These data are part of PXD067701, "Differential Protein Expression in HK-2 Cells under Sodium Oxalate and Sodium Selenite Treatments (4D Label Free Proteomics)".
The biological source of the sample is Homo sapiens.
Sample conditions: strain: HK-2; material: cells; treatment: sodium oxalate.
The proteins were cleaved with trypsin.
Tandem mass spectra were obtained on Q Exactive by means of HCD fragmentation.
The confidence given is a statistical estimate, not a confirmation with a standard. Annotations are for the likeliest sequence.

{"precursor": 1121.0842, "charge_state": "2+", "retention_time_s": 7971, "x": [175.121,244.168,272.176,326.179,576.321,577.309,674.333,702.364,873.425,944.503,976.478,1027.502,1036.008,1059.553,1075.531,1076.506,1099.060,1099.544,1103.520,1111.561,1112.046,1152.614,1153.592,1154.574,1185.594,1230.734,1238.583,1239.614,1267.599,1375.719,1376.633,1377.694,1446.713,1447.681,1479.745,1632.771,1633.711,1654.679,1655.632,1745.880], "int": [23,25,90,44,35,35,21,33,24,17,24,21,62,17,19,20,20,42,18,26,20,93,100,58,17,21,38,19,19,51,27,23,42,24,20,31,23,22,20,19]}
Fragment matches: 175.121 = y1 +R, 976.478 = y8, 1075.531 = y9 +V, 1238.583 = y10 +Y, 1446.713 = y12 +AH, 1632.771 = y13 +W, 1745.880 = y14 +L, 873.425 = y14 2+, 1036.008 = y17 2+ +PVE, 1027.502 = y17-NH3 2+, 1112.046 = p-H2O 2+
Top candidate: GIPVELWAHYVEELNSTQR, probability 90%
Formula: C101H153N27O31; Explained intensity: 25%; Cleavages seen: 8 of 18; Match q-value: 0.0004; From protein: HEAT repeat-containing protein 1 (HEATR1, Q9H583); Species: Homo sapiens